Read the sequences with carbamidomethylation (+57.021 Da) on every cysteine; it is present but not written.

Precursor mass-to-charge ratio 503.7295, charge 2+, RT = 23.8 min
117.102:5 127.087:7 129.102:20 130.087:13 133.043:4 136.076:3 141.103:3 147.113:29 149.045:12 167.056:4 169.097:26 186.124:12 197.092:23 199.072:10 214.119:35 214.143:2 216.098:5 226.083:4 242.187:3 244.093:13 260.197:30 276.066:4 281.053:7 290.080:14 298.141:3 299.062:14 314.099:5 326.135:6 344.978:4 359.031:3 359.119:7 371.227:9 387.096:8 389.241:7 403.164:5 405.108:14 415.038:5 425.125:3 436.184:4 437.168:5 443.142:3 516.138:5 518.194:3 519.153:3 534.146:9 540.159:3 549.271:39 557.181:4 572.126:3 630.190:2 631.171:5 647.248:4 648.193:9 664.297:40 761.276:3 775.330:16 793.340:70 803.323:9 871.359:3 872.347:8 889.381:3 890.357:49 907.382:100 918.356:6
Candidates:
1. VNEDCELK | 0.99
Modifications: only the fixed ones
Precursor error: +0.7 ppm
Intensity explained: 75%
Cleavages seen: 7 of 7
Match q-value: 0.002
Neutral mass: 1005.444 Da
Peaks accounted for: 147.11 = y1; 260.20 = y2; 389.24 = y3; 549.27 = y4; 664.30 = y5; 793.34 = y6; 907.38 = y7; 214.12 = b2; 129.10 = y1-H2O; 130.09 = y1-NH3; 242.19 = y2-H2O; 371.23 = y3-H2O; 775.33 = y6-H2O; 889.38 = y7-H2O; 890.36 = y7-NH3; 197.09 = b2-NH3; 326.14 = b3-NH3; 186.12 = a2; 216.10 = NE-CO internal; 226.08 = NE-H2O internal; 244.09 = NE internal; 276.07 = DC internal; 290.08 = CE internal; 359.12 = NED internal; 387.10 = EDC-H2O internal; 403.16 = CEL internal; 405.11 = EDC internal; 518.19 = DCEL internal; 519.15 = NEDC internal; 133.04 = imm(C(cam))

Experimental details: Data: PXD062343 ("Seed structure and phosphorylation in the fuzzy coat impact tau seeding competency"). Source organism: Homo sapiens. Recorded for this sample: treatment: GSK3 beta + SAPK4 (MAPK13) + CK1 delta kinases. Protein digestion was performed with trypsin. Peptides were fragmented with HCD and the spectra were recorded on Orbitrap Exploris 480.